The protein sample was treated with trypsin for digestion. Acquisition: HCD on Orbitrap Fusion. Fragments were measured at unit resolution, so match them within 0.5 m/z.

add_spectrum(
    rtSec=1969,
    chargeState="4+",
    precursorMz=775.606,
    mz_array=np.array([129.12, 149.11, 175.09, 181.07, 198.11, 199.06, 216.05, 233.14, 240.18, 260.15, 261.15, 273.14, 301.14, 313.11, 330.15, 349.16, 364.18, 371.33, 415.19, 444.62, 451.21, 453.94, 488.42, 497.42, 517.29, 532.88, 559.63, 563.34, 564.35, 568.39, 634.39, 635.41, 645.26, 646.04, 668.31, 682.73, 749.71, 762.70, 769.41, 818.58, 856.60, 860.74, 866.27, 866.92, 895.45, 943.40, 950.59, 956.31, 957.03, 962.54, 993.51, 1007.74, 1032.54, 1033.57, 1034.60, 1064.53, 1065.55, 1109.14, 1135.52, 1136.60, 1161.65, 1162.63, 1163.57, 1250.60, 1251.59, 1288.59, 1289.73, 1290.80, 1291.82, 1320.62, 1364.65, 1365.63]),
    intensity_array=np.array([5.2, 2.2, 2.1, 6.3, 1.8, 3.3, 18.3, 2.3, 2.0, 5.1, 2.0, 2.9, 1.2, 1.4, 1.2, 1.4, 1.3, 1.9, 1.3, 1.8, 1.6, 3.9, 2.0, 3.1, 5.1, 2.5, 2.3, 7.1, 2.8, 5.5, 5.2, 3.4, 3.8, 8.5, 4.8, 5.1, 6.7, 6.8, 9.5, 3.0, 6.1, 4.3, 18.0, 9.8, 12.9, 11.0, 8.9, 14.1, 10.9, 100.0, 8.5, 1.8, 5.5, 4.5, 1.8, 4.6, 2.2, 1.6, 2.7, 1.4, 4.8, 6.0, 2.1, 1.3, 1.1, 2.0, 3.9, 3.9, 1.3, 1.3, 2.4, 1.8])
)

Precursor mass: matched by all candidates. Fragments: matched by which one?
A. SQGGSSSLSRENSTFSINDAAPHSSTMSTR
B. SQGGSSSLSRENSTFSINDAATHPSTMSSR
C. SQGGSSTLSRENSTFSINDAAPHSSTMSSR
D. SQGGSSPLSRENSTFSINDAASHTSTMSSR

It is D, SQGGSSPLSRENSTFSINDAASHTSTMSSR. Number of matched b and y ions: 11 for A, 12 for B, 14 for C and 27 for D.

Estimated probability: 99%
Peak annotations: y1+ = 175.09; b2-NH3+ = 199.06; b2+ = 216.05; b3+ = 273.14; y8++ = 453.94; y9++ = 497.42; y10++ = 532.88; y5-H2O+ = 563.34; y11++ = 568.39; y6+ = 668.31; y7+ = 769.41; y16++ = 856.60; y24+++ = 866.27; y25+++ = 895.45; y27+++ = 943.40; y18++ = 950.59; y28-H2O+++ = 956.31; y28+++ = 962.54; y9+ = 993.51; y10+ = 1064.53; y10+ 13C = 1065.55; y11+ = 1135.52; y11+ 13C = 1136.60; y24-H2O++ = 1289.73; y13+ = 1364.65; y13+ 13C = 1365.63